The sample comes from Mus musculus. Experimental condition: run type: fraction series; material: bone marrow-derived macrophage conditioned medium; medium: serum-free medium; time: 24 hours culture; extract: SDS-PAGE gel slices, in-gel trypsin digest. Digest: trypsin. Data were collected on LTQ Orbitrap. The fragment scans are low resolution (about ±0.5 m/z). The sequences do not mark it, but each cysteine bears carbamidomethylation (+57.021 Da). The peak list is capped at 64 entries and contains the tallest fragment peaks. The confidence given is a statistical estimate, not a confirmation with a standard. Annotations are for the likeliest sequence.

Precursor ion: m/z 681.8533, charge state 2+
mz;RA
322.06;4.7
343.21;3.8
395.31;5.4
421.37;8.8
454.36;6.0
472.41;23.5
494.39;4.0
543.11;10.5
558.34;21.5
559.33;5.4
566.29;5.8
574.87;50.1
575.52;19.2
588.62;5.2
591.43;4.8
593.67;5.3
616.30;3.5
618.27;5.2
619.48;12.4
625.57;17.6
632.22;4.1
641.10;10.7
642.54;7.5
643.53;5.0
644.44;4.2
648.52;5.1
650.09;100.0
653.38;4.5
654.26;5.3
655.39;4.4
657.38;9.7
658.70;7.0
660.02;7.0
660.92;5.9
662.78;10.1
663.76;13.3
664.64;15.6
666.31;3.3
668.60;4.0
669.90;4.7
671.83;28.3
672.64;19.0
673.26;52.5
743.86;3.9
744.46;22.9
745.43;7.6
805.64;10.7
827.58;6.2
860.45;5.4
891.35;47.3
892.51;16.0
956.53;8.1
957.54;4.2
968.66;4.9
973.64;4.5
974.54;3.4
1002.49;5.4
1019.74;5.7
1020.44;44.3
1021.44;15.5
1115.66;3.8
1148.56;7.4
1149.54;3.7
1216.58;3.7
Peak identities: y3 395.31, y4 558.34, y5 657.38, y6 744.46, y7 891.35, y8 1020.44, y9 1148.56, y9++ 574.87, y10++ 625.57, b3 343.21, b4 472.41, b5 619.48, b7 805.64, b8 968.66, b9 1115.66, b10 1216.58, y8-H2O 1002.49, b4-H2O 454.36, a5 591.43, parent-H2O++ 673.26, y4 M+1 559.33, y6 M+1 745.43, y7 M+1 892.51, y8 M+1 1021.44, y9 M+1 1149.54
Match: LTKEFSVYM(+15.99)TK 99%
Elemental formula: C62H99N13O19S; Calculated mass: 1361.6901 Da; Error: +1.4 ppm; Intensity explained: 51%; Bond coverage: 10 of 10; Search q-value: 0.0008; Source protein: Aspartate aminotransferase, mitochondrial (Got2, P05202); Organism: Mus musculus; Residues the ladder does not order: none